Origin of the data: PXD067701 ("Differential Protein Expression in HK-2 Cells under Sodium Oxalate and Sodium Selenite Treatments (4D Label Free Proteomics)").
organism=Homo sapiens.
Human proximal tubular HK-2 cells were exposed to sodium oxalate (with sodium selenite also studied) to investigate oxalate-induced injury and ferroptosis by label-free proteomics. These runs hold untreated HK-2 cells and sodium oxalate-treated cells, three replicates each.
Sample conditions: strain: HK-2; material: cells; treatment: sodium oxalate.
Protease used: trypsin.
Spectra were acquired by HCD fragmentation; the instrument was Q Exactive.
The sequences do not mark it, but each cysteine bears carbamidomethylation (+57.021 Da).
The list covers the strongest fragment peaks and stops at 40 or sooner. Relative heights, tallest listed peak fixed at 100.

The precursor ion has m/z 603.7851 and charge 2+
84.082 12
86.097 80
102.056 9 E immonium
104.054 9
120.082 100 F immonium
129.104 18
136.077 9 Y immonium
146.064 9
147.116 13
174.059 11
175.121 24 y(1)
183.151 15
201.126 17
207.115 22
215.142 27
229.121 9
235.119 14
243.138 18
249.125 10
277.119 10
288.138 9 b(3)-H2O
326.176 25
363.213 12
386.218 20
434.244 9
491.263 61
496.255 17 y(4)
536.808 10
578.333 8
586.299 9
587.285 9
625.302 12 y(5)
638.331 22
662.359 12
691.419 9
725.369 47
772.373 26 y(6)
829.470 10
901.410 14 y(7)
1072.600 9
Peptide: GTFEFEYASR (prob. 99%)
Theoretical neutral mass: 1205.5353 Da
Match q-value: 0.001
Protein match: Paraspeckle component 1 (PSPC1, Q8WXF1)
Species: Homo sapiens
Peptide ends: one end was not made by the enzyme
Residues the ladder does not order: G1-F3, Y7-S9